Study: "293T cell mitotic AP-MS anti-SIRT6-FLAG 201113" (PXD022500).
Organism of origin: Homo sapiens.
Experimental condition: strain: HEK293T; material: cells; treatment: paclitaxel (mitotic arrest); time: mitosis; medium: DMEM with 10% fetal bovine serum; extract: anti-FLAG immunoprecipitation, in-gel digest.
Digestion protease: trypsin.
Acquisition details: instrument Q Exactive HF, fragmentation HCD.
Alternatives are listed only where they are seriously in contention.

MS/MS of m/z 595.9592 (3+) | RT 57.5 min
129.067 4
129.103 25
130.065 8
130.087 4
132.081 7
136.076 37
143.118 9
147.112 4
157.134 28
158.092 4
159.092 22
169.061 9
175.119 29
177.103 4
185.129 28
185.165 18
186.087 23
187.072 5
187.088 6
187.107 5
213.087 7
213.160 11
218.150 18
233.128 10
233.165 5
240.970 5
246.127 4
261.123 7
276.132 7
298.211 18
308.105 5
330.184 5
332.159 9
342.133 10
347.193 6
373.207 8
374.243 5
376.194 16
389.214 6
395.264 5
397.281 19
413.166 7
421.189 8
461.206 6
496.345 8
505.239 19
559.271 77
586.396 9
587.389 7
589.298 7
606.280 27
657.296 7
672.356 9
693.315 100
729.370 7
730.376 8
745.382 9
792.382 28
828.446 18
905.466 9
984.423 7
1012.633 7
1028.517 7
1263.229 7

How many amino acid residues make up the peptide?
Residues: 15.

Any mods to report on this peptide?
Yes, this peptide has carbamidomethylation on C4.

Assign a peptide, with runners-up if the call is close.
GQFC[Carbamidomethyl]IFQLVSTESNR
Confidence in the match: 0.99

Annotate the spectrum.
- a2+, 158.09
- b2-NH3+, 169.06
- y1+, 175.12
- b2+, 186.09
- b2+ isotope, 187.09
- y3+, 376.19
- int. FC[Carbamidomethyl]I, 421.19
- y4+, 505.24
- y6+, 693.32
- y7+, 792.38
- y8+, 905.47

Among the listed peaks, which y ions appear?
y1, y3, y4, y6, y7 and y8.